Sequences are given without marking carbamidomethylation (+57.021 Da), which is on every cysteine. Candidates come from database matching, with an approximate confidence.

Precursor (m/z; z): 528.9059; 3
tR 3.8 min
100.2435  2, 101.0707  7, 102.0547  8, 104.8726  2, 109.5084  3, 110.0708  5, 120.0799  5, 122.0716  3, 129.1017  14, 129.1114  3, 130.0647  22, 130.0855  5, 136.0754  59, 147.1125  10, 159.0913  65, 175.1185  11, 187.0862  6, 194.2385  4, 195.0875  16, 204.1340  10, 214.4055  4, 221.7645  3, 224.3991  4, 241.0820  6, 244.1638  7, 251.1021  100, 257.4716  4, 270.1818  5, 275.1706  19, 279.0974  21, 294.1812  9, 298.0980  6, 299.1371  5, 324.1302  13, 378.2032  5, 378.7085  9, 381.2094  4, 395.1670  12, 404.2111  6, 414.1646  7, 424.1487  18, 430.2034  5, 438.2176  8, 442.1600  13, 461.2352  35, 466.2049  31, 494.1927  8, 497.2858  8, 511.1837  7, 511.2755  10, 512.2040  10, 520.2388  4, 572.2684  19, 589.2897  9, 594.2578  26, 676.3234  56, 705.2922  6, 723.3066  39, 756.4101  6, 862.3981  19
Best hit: GHEAAQEWSQGEAGK (very high, 99%)
Mods: none | Calculated mass: 1583.6964 Da | Precursor error: -0.4 ppm | Backbone bonds with an ion: 13 of 14 | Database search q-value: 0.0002 | Observed mass: 1583.696 Da | Order taken from the database: G1-H2
Annotation:
100.2435  2 = unassigned, 101.0707  7 = imm. Q, 102.0547  8 = imm. E, 104.8726  2 = unassigned, 109.5084  3 = unassigned, 110.0708  5 = imm. H, 120.0799  5 = unassigned, 122.0716  3 = unassigned, 129.1017  14 = y1-H2O, 129.1114  3 = unassigned, 130.0647  22 = unassigned, 130.0855  5 = y1-NH3, 136.0754  59 = unassigned, 147.1125  10 = y1, 159.0913  65 = imm. W, 175.1185  11 = unassigned, 187.0862  6 = unassigned, 194.2385  4 = unassigned, 195.0875  16 = b2, 204.1340  10 = y2, 214.4055  4 = unassigned, 221.7645  3 = unassigned, 224.3991  4 = unassigned, 241.0820  6 = unassigned, 244.1638  7 = unassigned, 251.1021  100 = unassigned, 257.4716  4 = unassigned, 270.1818  5 = unassigned, 275.1706  19 = y3, 279.0974  21 = unassigned, 294.1812  9 = unassigned, 298.0980  6 = unassigned, 299.1371  5 = unassigned, 324.1302  13 = b3, 378.2032  5 = unassigned, 378.7085  9 = unassigned, 381.2094  4 = unassigned, 395.1670  12 = b4, 404.2111  6 = y4, 414.1646  7 = unassigned, 424.1487  18 = unassigned, 430.2034  5 = unassigned, 438.2176  8 = unassigned, 442.1600  13 = unassigned, 461.2352  35 = y5, 466.2049  31 = b5, 494.1927  8 = unassigned, 497.2858  8 = unassigned, 511.1837  7 = unassigned, 511.2755  10 = unassigned, 512.2040  10 = unassigned, 520.2388  4 = unassigned, 572.2684  19 = y6-NH3, 589.2897  9 = y6, 594.2578  26 = b6, 676.3234  56 = y7, 705.2922  6 = b7-H2O, 723.3066  39 = b7, 756.4101  6 = unassigned, 862.3981  19 = y8

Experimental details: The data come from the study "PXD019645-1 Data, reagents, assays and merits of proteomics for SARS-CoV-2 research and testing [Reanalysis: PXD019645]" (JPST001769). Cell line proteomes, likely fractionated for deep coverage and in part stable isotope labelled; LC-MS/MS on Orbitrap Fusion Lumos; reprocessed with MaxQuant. Digestion enzyme: trypsin. The spectra were recorded on Orbitrap Fusion Lumos.